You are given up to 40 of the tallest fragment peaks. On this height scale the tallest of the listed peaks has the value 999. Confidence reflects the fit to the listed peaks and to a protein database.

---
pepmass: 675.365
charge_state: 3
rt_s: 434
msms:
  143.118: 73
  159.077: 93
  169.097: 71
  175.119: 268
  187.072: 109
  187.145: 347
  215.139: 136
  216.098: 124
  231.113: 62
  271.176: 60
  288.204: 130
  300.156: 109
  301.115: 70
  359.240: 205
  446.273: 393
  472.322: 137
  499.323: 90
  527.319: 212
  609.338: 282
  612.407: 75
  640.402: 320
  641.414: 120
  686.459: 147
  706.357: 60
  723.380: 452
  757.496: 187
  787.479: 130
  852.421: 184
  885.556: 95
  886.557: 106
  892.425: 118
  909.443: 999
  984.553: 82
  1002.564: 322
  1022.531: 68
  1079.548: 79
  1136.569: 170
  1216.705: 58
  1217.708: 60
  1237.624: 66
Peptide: KVDAIIFTGGLGENYSALR - good or KVDAILFTGGLGENYSALR - speculative
Molecular formula: C91H146N24O28; Calculated monoisotopic mass: 2023.0738 Da; Backbone bonds with an ion: 14 of 18; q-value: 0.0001; Protein: Acetate kinase (ackA, Q9ZKU5); Taxon: Helicobacter pylori; Precursor neutral mass: 2023.073 Da
Identified fragments, taking the likeliest candidate: internal TG 159.077; y1 175.119; internal DA 187.072; internal TGG 216.098; y2-NH3 271.176; y2 288.204; internal DAI 300.156; internal GEN 301.115; y3 359.240; y4 446.273; a5 499.323; b5 527.319; y5 609.338; a6 612.407; b6 640.402; y6-NH3 706.357; y6 723.380; b7 787.479; y7 852.421; y8-NH3 892.425; y8 909.443; b10-H2O 984.553; b10 1002.564; y9 1022.531; y10 1079.548; y11 1136.569; y12 1237.624

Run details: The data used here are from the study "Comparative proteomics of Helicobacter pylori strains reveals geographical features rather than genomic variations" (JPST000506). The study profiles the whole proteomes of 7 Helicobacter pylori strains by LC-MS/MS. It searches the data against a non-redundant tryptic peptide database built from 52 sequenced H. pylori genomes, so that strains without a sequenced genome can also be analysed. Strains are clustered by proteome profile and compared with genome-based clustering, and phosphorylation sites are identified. The sample: organism: Helicobacter pylori. The proteins were cleaved with trypsin.